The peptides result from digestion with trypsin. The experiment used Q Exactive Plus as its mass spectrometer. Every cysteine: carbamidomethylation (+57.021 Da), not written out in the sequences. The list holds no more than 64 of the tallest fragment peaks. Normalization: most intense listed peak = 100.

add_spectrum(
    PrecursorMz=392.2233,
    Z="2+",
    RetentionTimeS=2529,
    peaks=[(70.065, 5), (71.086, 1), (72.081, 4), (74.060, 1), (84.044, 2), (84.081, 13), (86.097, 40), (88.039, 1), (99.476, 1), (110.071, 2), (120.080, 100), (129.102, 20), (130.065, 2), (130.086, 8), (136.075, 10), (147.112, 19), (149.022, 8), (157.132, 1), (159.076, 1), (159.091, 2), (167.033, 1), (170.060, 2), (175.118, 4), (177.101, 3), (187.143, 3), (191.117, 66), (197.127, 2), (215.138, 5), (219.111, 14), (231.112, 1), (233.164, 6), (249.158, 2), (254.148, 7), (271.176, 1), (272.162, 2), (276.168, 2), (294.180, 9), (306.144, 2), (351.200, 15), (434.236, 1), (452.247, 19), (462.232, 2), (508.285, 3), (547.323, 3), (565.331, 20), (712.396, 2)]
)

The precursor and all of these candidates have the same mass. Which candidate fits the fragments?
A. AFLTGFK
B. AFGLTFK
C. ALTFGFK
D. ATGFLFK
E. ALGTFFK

Answer: A

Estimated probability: 99%
Fragment assignments:
74.060  Imm-T
84.081  Imm-K-NH3
86.097  Imm-L/I
120.080  Imm-F
129.102  y1-H2O
130.086  y1-NH3
147.112  y1
159.076  internal TG
187.143  internal LT-CO
191.117  a2
197.127  internal LT-H2O
215.138  internal LT
219.111  b2
276.168  y2-H2O
294.180  y2
306.144  internal TGF
351.200  y3
434.236  y4-H2O
452.247  y4
547.323  y5-H2O
565.331  y5
712.396  y6